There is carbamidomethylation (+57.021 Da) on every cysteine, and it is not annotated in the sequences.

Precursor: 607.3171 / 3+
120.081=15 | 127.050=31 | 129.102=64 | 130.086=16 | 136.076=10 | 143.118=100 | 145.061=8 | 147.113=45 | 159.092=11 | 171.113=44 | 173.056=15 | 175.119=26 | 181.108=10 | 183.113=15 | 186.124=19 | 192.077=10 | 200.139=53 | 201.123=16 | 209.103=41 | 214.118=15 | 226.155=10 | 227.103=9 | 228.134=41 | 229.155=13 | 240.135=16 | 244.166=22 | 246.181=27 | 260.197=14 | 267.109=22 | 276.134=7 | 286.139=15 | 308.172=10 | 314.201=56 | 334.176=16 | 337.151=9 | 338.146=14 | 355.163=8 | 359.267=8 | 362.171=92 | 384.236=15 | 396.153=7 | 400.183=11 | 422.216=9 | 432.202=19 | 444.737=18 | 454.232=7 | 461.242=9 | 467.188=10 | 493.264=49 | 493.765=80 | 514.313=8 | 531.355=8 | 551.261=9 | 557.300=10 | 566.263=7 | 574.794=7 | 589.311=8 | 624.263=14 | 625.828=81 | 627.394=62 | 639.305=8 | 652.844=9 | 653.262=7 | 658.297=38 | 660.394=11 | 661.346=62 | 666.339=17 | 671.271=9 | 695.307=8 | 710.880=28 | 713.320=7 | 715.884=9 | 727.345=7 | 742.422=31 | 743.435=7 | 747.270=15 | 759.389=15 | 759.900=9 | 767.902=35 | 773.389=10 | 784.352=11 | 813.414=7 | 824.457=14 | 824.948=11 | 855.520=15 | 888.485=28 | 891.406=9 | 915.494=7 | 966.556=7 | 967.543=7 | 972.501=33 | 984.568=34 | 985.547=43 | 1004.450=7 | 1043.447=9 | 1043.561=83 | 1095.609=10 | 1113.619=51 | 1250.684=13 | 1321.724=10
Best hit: GDLNVAHEEIDLRNPK
Assignment confidence: confident, 99%
Other contenders: -
Molecular formula: C77H126N24O27 | Error: +3.9 ppm | Intensity explained: 30% | Bonds covered: 11 of 15 | From protein: DNA repair nuclease/redox regulator APEX1 (APEX1, P27695) | Location: 209-224 | Precursor neutral mass: 1818.929 Da | Order taken from the database: G1-D2, E8-I10, R13-N14
Identified fragments: 129.102: y1-H2O, 130.086: y1-NH3, 145.061: a2, 147.113: y1, 173.056: b2, 226.155: y2-H2O, 244.166: y2, 286.139: b3, 308.172: VAH internal, 314.201: y5(2+), 338.146: AHE internal, 384.236: LRN internal, 396.153: HEE internal, 400.183: b4, 422.216: NVAH internal, 467.188: AHEE internal, 514.313: y4, 557.300: y9(2+), 625.828: y10(2+), 627.394: y5, 661.346: y11(2+), 710.880: y12(2+), 742.422: y6, 759.389: y13-NH3(2+), 767.902: y13(2+)

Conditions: Sample origin: Homo sapiens. Fragment ions were generated by HCD.